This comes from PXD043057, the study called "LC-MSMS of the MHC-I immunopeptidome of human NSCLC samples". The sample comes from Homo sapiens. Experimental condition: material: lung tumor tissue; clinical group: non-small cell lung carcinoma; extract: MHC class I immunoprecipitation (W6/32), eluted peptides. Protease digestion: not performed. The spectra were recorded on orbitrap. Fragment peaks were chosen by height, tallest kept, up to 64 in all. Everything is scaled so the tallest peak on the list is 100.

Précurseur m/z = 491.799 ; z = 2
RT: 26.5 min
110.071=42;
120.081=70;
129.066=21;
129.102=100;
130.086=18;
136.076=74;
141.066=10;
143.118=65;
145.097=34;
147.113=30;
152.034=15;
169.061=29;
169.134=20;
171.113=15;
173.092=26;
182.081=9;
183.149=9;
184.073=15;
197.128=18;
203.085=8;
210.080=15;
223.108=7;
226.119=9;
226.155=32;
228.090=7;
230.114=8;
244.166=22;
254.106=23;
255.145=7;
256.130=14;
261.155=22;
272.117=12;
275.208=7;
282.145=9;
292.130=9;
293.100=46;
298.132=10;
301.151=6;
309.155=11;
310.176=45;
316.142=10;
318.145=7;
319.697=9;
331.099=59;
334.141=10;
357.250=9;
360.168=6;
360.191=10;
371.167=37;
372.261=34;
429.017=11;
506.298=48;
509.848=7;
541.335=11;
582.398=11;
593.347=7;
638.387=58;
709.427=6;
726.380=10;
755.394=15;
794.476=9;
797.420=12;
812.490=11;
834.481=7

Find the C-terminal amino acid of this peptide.
The residue is lysine (K).

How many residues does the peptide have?
9 residues in total.

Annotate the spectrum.
y1 +K 147.113
y2 +K 275.208
y3 +P 372.261
y5 +PL 582.398
y7 +ET 812.490
b2 +GI 171.113
y1-H2O 129.102
y1-NH3 130.086
y7-H2O 794.476
b3-H2O 282.145
a2 143.118

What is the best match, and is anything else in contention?
GIETPLPKK [secure, 99%]

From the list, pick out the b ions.
b2.

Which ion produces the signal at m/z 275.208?
The signal at m/z 275.208 is annotated y2: the last 2 residues (KK), charge 1+.